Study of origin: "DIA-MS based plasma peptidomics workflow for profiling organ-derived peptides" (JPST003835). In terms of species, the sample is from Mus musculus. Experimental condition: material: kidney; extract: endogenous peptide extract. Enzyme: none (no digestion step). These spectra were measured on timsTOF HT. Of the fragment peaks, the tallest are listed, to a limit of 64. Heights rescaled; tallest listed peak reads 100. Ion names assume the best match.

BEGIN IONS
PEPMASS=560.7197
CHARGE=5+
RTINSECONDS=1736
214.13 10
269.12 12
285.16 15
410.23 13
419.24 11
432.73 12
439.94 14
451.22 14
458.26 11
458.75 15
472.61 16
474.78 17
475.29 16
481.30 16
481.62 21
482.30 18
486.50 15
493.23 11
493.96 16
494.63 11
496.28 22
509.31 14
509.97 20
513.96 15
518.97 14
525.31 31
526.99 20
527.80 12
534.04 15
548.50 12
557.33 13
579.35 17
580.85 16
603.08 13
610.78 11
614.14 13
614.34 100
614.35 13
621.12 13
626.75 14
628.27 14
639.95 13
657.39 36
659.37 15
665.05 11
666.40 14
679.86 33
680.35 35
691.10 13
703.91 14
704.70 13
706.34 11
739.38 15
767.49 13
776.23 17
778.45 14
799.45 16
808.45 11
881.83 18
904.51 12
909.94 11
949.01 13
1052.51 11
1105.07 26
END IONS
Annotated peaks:
ion	m/z
y5	659.37
y10²⁺	614.34
y11²⁺	679.86
y12³⁺	496.28
y22³⁺	881.83
b6	706.34
b11²⁺	657.39
b12³⁺	481.30
b14³⁺	557.33
y13-NH3²⁺	799.45
y15-NH3²⁺	904.51
b9-H2O²⁺	527.80
b13-NH3²⁺	778.45
y11²⁺ M+1	680.35
Possible sequences:
1) RTATFERIPLKKMPSVREILEER (0.90)
Calculated mass: 2798.5589 Da
Share of listed intensity explained: 33%
Bond coverage: 7 of 22
Organism: Mus musculus
Neutral mass: 2798.562 Da
Stretches of unproven order: T2-E6, R7-K11, S15-E18, I19-R23